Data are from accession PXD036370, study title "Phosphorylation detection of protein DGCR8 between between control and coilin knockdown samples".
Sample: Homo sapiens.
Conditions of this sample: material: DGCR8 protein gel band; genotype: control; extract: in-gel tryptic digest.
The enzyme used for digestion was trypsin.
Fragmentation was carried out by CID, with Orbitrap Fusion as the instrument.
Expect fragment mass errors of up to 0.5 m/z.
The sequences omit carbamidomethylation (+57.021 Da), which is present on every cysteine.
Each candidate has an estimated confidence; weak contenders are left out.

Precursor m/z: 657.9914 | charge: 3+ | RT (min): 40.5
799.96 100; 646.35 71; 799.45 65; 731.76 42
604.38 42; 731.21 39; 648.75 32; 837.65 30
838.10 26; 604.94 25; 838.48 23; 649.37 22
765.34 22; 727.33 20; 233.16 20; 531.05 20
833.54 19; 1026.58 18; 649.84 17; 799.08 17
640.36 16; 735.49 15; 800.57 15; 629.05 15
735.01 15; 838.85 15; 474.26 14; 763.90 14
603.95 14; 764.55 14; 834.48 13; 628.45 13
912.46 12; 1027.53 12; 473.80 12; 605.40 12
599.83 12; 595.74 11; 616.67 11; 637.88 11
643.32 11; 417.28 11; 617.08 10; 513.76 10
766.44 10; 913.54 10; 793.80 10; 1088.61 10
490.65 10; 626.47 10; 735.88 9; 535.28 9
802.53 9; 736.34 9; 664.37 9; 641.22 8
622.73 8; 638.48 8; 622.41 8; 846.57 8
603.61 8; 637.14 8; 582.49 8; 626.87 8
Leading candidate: VQAHAAAALINFTEDCP[+15.9949]K (70%)
Identified fragments:
535.28 → y4
664.37 → y5 +E
765.34 → y6 +T
912.46 → y7 +F
1026.58 → y8 +N
626.87 → y10 2+ +LI
837.65 → y15 2+
582.49 → y16 3+ +A
649.37 → b7
833.54 → b9 +AL
417.28 → b9 2+
473.80 → b10 2+ +I
531.05 → b11 2+ +N
604.38 → b12 2+ +F
766.44 → y6 iso1
834.48 → b9 iso1
1027.53 → y8 iso1